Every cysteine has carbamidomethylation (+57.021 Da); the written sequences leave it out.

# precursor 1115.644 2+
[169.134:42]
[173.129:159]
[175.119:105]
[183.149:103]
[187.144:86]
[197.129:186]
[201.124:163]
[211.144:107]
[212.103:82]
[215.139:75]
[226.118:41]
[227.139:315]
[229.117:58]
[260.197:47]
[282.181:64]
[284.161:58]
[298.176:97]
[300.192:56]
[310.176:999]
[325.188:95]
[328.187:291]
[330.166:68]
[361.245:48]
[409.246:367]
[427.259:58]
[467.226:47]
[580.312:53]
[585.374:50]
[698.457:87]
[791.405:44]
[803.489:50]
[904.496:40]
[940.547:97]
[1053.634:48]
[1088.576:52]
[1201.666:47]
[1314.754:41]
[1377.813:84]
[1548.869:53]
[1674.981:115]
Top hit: [Acetyl]-ALTVEPLSPNLLHTDLLTIK
Estimated probability: 0.99
Mods: acetylation on the N-terminus; Calculated mass: 2229.2620 Da; Intensity explained: 83%; Bond coverage: 10 of 19; Source protein: Uncharacterized protein (CHLRE_01g009800v5, A8JCZ9); Protein's organism: Chlamydomonas reinhardtii; Residues whose order the peaks leave open: A1-L2, P6-S8, P9-L11, T14-L17, I19-K20
Interpreted peaks:
[169.134:42] (unknown)
[173.129:159] (int. TV-CO)
[175.119:105] (unknown)
[183.149:103] (int. PL-CO)
[187.144:86] (int. LT-CO)
[197.129:186] (int. LT-H2O)
[201.124:163] (int. TV)
[211.144:107] (int. PL)
[212.103:82] (int. PN)
[215.139:75] (int. LT)
[226.118:41] (unknown)
[227.139:315] (b2+)
[229.117:58] (int. VE)
[260.197:47] (y2+)
[282.181:64] (unknown)
[284.161:58] (unknown)
[298.176:97] (int. PLS)
[300.192:56] (a3+)
[310.176:999] (b3-H2O+)
[325.188:95] (int. PNL)
[328.187:291] (b3+)
[330.166:68] (int. TVE)
[361.245:48] (y3+)
[409.246:367] (b4-H2O+)
[427.259:58] (b4+)
[467.226:47] (int. LHTD)
[580.312:53] (unknown)
[585.374:50] (unknown)
[698.457:87] (unknown)
[791.405:44] (unknown)
[803.489:50] (y7+)
[904.496:40] (unknown)
[940.547:97] (y8+)
[1053.634:48] (y9+)
[1088.576:52] (unknown)
[1201.666:47] (unknown)
[1314.754:41] (unknown)
[1377.813:84] (y12+)
[1548.869:53] (unknown)
[1674.981:115] (y15+)

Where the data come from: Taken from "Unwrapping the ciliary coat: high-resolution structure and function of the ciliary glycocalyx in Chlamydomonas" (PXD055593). Sample source (organism): Chlamydomonas reinhardtii. Sample details: strain: M32; genotype: wild type; material: isolated cilia. Cleaved with trypsin. MS/MS on Q Exactive HF, fragmentation by HCD.